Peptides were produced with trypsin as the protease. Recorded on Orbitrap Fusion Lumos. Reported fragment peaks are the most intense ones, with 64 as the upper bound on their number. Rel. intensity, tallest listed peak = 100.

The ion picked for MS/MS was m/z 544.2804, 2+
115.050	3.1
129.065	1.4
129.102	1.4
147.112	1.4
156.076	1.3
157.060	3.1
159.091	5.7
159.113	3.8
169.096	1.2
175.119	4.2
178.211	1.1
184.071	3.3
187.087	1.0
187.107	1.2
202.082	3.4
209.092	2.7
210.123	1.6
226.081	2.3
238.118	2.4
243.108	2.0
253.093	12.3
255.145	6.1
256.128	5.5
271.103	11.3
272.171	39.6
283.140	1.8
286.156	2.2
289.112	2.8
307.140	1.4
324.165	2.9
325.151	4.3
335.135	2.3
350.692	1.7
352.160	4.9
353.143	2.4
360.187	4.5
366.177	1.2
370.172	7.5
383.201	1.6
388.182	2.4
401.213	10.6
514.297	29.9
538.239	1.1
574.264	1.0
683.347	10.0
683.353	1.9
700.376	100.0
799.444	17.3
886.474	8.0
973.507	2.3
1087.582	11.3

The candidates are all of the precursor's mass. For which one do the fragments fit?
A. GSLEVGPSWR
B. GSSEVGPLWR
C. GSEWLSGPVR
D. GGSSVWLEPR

Best fit: D
How many b and y ions match? 1 for A, 1 for B, 1 for C and 14 for D.

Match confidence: 0.99
Assigned peaks:
175.119 y1
272.171 y2
401.213 y3
514.297 y4
700.376 y5
350.692 y5++
799.444 y6
886.474 y7
973.507 y8
115.050 b2
202.082 b3
289.112 b4
388.182 b5
574.264 b6
255.145 y2-NH3
383.201 y3-H2O
683.353 y5-NH3
184.071 b3-H2O
271.103 b4-H2O
370.172 b5-H2O
360.187 a5
159.113 int. SV-CO
169.096 int. SV-H2O
187.107 int. SV
286.156 int. VW
159.091 W immonium